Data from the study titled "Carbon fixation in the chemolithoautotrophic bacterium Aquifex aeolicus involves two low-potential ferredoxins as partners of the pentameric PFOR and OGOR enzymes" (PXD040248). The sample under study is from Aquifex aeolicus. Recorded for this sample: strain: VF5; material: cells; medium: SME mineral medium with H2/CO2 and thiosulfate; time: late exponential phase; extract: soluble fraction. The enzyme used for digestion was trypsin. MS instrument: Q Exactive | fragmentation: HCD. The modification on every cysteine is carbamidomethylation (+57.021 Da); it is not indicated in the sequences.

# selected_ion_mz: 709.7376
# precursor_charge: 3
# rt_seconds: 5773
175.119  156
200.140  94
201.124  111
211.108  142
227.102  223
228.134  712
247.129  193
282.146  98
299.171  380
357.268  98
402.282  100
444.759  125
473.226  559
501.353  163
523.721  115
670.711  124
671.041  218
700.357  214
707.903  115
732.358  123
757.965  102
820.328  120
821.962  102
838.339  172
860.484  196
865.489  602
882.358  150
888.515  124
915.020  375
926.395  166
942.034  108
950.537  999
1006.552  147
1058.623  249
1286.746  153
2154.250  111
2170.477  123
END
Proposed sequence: VQAVSEVKDLGLCQVVVKR
Posterior probability: 99%
Modifications: only the fixed ones | Formula: C92H163N27O28S | Bonds covered: 12 of 18 | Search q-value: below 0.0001 | Taxon: Aquifex aeolicus | Stretches of unproven order: V1-Q2, E6-V7, D9-L10, G11-L12, Q14-V15, V17-K18
Interpreted peaks:
175.119 y(1)
402.282 y(3)
501.353 y(4)
888.515 y(7)
444.759 y(7)++
1058.623 y(9)
1286.746 y(11)
707.903 y(12)++
821.962 y(14)++
865.489 y(15)++
915.020 y(16)++
950.537 y(17)++
228.134 b(2)
299.171 b(3)
700.357 b(13)++
942.034 y(17)-NH3++
211.108 b(2)-NH3
282.146 b(3)-NH3
200.140 a(2)